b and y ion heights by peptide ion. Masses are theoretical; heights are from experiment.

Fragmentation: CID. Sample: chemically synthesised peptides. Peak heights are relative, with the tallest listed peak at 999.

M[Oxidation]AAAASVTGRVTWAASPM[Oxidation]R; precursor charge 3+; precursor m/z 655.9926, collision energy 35
210.107 4 y3^2
219.080 115 b2
289.142 10 y5^2
290.117 128 b3
322.154 19 y2
324.660 20 y6^2
361.154 79 b4
417.700 40 y7^2
419.207 119 y3
432.191 61 b5
466.735 71 b10^2
468.224 42 y8^2
506.239 238 y4
516.269 141 b11^2
519.223 29 b6
566.793 256 b12^2
577.276 411 y5
618.292 150 b7
624.319 420 y11^2
648.313 249 y6
674.843 326 y12^2
695.351 409 b14^2
719.339 81 b8
724.377 121 y13^2
730.869 335 b15^2
767.893 484 y14^2
774.385 167 b16^2
776.361 50 b9
803.412 603 y15^2
822.912 66 b17^2
834.393 224 y7
838.930 999 y16^2
874.449 839 y17^2
896.429 137 b18^2
909.968 104 y18^2
932.462 21 b10
935.440 93 y8
1031.530 40 b11
1034.509 33 y9
1132.578 55 b12
1318.657 2 b13
1447.747 2 y13
1547.763 2 b16

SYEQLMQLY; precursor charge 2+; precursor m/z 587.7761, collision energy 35
182.081 242 y1
251.103 73 b2
295.165 180 y2
380.145 83 b3
423.224 908 y3
508.204 201 b4
554.264 593 y4
621.288 485 b5
667.348 161 y5
752.328 999 b6
795.407 63 y6
880.387 268 b7
924.450 46 y7
993.471 404 b8
1087.513 2 y8

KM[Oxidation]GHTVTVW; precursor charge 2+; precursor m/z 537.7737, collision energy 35
205.097 290 y1
276.138 13 b2
286.136 9 b5^2
304.166 169 y2
333.159 6 b3
335.671 43 b6^2
371.698 10 y6^2
386.195 220 b7^2
400.208 23 y7^2
405.213 89 y3
435.729 999 b8^2
470.218 62 b4
504.282 26 y4
571.266 43 b5
605.329 18 y5
670.334 282 b6
742.388 23 y6
771.382 195 b7
799.410 19 y7
870.450 518 b8
946.445 37 y8

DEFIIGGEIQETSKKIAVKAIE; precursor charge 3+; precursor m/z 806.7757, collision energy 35
245.077 69 b2
261.145 26 y2
280.176 4 y5^2
332.182 16 y3
372.237 5 y7^2
392.145 182 b3
436.284 7 y8^2
460.277 23 y4
500.332 22 y9^2
505.229 139 b4
559.345 33 y5
594.372 124 y11^2
618.313 30 b5
630.382 45 y6
675.335 61 b6
743.466 46 y7
774.383 75 b14^2
779.464 163 y14^2
838.430 34 b15^2
843.985 29 y15^2
861.399 23 b8
871.561 31 y8
872.496 203 y16^2
901.007 999 y17^2
930.491 35 b17^2
957.549 862 y18^2
974.483 27 b9
999.656 22 y9
1014.091 311 y19^2
1044.073 46 b19^2
1079.591 87 b20^2
1086.688 72 y10
1087.625 275 y20^2
1102.542 25 b10
1136.133 76 b21^2
1187.736 12 y11
1231.584 14 b11
1316.778 5 y12
1332.632 4 b12
1419.664 4 b13
1547.759 3 b14
1675.854 1 b15
1743.985 1 y16

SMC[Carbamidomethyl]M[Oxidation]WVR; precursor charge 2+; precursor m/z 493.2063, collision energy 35
175.119 176 y1
219.080 141 b2
274.187 91 y2
304.155 1 y4^2
379.110 65 b3
384.170 999 y5^2
449.690 120 y6^2
460.267 114 y3
526.146 47 b4
607.302 188 y4
712.225 58 b5
767.333 953 y5
811.294 228 b6
898.373 2 y6

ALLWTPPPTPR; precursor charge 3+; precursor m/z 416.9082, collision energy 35
175.119 269 y1
185.128 999 b2
187.113 40 y3^2
272.172 81 y2
284.166 47 y5^2
298.213 869 b3
332.692 345 y6^2
373.219 111 y3
383.216 152 y7^2
470.272 307 y4
476.256 113 y8^2
484.292 634 b4
532.798 290 y9^2
567.325 328 y5
585.340 649 b5
589.340 7 y10^2
664.378 75 y6
682.392 231 b6
765.425 6 y7
779.445 3 b7

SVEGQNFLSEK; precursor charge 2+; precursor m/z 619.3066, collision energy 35
187.108 100 b2
276.155 45 y2
312.174 1 y5^2
316.150 102 b3
363.187 476 y3
369.195 1 y6^2
373.172 21 b4
433.224 8 y7^2
461.735 2 y8^2
476.271 216 y4
501.230 62 b5
526.256 999 y9^2
575.791 35 y10^2
623.340 60 y5
737.383 271 y6
762.342 49 b7
865.441 111 y7
875.426 147 b8
922.463 614 y8
962.458 41 b9
1051.505 781 y9
1091.500 59 b10
1150.574 1 y10

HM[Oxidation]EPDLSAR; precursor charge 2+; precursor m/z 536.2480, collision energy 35
175.119 29 y1
223.640 1 y4^2
246.156 20 y2
256.102 2 b4^2
281.153 16 y5^2
285.102 306 b2
329.680 25 y6^2
333.188 71 y3
370.158 1 b6^2
394.201 4 y7^2
414.144 218 b3
446.272 999 y4
449.192 2 b8^2
467.719 262 y8^2
511.197 5 b4
561.299 30 y5
626.224 597 b5
658.352 908 y6
739.308 42 b6
787.394 893 y7
826.340 22 b7
897.377 39 b8
934.430 472 y8

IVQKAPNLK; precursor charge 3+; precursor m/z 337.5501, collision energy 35
147.113 5 y1
187.624 5 y3^2
213.160 284 b2
235.160 5 b4^2
236.150 27 y4^2
260.197 2 y2
270.679 37 b5^2
271.668 40 y5^2
319.205 4 b6^2
341.218 5 b3
374.240 5 y3
376.227 2 b7^2
399.745 999 y7^2
432.769 7 b8^2
449.279 434 y8^2
469.313 7 b4
471.293 82 y4
540.350 5 b5
542.330 38 y5
637.403 1 b6
670.425 17 y6
751.446 1 b7

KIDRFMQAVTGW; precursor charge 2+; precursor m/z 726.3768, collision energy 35
205.097 36 y1
242.186 9 b2
262.119 88 y2
357.213 50 b3
363.166 242 y3
396.215 9 b6^2
460.245 44 b7^2
462.235 56 y4
495.763 178 b8^2
513.314 59 b4
533.272 70 y5
545.297 496 b9^2
548.274 45 y9^2
595.821 618 b10^2
624.332 676 b11^2
660.383 69 b5
661.330 93 y6
662.329 50 y11^2
791.423 225 b6
792.371 96 y7
919.482 347 b7
939.439 21 y8
990.519 298 b8
1089.587 999 b9
1095.540 98 y9
1190.635 57 b10
1210.567 76 y10
1247.656 71 b11
1323.651 78 y11

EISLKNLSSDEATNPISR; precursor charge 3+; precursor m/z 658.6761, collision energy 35
236.648 40 y4^2
243.134 47 b2
262.151 116 y2
286.176 5 b5^2
293.669 42 y5^2
330.166 55 b3
343.198 6 b6^2
344.193 76 y6^2
375.235 42 y3
379.711 62 y7^2
443.250 36 b4
443.256 36 b8^2
444.233 35 y8^2
472.288 999 y4
501.746 51 y9^2
544.285 126 b10^2
545.262 123 y10^2
571.345 61 b5
586.331 756 y5
588.778 117 y11^2
608.806 291 b11^2
644.325 523 b12^2
645.320 194 y12^2
687.378 934 y6
694.849 367 b13^2
702.342 33 y13^2
751.870 504 b14^2
758.416 463 y7
766.389 73 y14^2
798.472 83 b7
800.397 48 b15^2
822.931 174 y15^2
866.447 523 y16^2
885.504 79 b8
887.458 105 y8
900.455 73 b17^2
972.536 42 b9
1002.485 37 y9
1087.563 52 b10
1089.517 52 y10
1176.549 8 y11
1216.606 45 b11
1287.643 30 b12
1289.633 8 y12
1388.690 12 b13
1403.676 1 y13
1502.733 2 b14